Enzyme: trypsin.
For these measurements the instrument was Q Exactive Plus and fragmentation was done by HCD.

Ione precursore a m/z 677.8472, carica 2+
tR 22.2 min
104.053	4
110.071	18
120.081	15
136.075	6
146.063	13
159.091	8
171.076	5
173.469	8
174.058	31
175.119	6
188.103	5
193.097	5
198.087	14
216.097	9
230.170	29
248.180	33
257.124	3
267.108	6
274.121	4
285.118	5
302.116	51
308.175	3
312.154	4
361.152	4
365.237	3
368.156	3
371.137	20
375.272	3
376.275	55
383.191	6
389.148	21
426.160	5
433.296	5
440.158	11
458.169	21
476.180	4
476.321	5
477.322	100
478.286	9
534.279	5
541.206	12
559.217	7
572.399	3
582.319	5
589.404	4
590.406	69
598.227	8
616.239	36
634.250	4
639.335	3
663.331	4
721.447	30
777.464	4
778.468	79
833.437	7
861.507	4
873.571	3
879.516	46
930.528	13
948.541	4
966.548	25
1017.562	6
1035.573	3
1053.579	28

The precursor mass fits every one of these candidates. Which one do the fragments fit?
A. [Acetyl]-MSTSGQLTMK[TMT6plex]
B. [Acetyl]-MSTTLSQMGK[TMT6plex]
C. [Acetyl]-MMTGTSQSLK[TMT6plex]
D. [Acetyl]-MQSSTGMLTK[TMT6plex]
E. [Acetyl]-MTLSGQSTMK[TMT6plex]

Pick D, [Acetyl]-MQSSTGMLTK[TMT6plex]. Matched b and y fragment ions: 4 for A, 3 for B, 2 for C, 13 for D and 2 for E.

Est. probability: 99%
Peak annotations: 477.32 (y2+) | 778.47 (y5+) | 590.41 (y3+) | 376.28 (y1+) | 302.12 (b2+) | 879.52 (y6+) | 616.24 (b6-H2O+) | 174.06 (b1+) | 721.45 (y4+) | 230.17 (whole tag) | 1053.58 (y8+) | 966.55 (y7+) | 458.17 (b4-H2O+) | 389.15 (b3+) | 371.14 (b3-H2O+) | 198.09 (internal-QS-H2O) | 146.06 (a1+) | 216.10 (internal-QS) | 559.22 (b5-H2O+) | 582.32 (y9-H2O++) | 188.10 (internal-QS-CO) | 104.05 (immonium M) | 476.18 (b4+) | 361.15 (a3+) | 861.51 (y6-H2O+) | 634.25 (b6+) | 274.12 (a2+) | 948.54 (y7-H2O+) | 572.40 (y3-H2O+) | 1035.57 (y8-H2O+)